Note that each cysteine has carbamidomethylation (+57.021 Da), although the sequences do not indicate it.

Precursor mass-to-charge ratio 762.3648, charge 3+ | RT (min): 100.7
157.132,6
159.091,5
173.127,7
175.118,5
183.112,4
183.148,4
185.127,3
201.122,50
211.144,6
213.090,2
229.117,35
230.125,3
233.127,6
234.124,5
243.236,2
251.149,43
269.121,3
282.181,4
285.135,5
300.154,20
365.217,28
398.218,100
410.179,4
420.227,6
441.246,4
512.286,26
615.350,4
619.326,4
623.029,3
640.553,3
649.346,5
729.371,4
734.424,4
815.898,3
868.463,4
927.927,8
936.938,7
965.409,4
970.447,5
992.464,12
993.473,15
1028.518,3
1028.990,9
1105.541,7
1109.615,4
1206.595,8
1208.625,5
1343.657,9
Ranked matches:
  DLALS[Formyl]EGDIHTLGCGVAQCLK (confidence 0.35)
Measured neutral mass: 2284.073 Da
Fragment annotation:
420.23  y3+
619.33  y5+
992.46  y9+
1105.54  y10+
1206.60  y11+
1343.66  y12+
936.94  y17++
993.47  y18++
1028.99  y19++
229.12  b2+
300.15  b3+
927.93  y17-H2O++
201.12  a2+

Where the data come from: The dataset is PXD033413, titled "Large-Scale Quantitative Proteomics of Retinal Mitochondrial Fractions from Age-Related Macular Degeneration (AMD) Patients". The specimen is from Homo sapiens. The sample: material: retinal pigment epithelium, organelle-enriched fraction; clinical group: early AMD (Minnesota Grading System stage 2). Protein digestion was performed with trypsin. Instrument: Orbitrap Fusion Lumos.